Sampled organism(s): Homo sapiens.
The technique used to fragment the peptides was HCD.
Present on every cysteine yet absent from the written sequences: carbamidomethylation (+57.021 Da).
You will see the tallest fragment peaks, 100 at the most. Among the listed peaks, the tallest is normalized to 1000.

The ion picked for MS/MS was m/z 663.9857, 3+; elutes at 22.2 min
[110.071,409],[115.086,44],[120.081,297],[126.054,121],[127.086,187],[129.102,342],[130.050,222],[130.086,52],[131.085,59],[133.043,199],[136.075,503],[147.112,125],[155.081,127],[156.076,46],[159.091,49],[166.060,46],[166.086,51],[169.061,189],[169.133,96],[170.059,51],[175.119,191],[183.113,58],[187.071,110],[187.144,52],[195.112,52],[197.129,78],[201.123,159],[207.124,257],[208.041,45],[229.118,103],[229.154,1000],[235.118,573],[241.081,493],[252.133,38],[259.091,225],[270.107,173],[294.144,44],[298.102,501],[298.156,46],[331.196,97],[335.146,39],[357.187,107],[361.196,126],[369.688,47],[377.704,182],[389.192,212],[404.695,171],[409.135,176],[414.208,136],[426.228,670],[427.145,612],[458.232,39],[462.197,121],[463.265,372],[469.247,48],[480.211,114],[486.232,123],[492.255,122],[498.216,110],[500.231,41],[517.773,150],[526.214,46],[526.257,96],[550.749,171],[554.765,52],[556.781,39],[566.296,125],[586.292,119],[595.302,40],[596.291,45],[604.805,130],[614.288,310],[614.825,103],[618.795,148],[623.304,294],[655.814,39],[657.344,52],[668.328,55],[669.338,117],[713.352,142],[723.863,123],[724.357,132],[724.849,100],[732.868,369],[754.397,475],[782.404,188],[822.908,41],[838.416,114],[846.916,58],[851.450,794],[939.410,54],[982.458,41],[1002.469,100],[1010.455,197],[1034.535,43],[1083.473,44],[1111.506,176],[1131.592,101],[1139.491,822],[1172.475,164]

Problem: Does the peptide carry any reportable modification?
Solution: Yes, as follows: cyclisation to pyroglutamate on the N-terminus.

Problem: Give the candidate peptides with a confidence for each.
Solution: (pyro)-QGEEVQERAEPPGHPHPL (secure)

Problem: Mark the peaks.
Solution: 229.154 (y_2); 1139.491 (b_10); 851.450 (y_8); 426.228 (y_8(2+)); 427.145 (b_4); 235.118 (internal HP); 298.102 (b_3); 241.081 (internal EE-H2O); 754.397 (y_7); 110.071 (immonium H); 463.265 (y_4); 732.868 (y_13(2+)); 623.304 (internal PPGHPH); 207.124 (internal HP-CO); 259.091 (internal EE); 389.192 (internal PPGH); 1010.455 (b_9); 169.061 (b_2); 782.404 (y_14(2+)); 127.086 (internal PG-CO); 377.704 (y_7(2+)); 409.135 (b_4-H2O); 270.107 (a_3); 201.123 (internal EV-CO); 414.208 (internal QER); 724.357 (y_13-NH3(2+)); 155.081 (internal PG); 486.232 (internal ERAE); 723.863 (y_13-H2O(2+)); 838.416 (y_15-NH3(2+)); 498.216 (a_5); 187.071 (internal GE); 357.187 (internal ERA); 229.118 (internal EV); 846.916 (y_15(2+)); 939.410 (b_8); 657.344 (y_6); 195.112 (internal PP); 526.214 (b_5); 982.458 (a_9); 252.133 (internal PPG)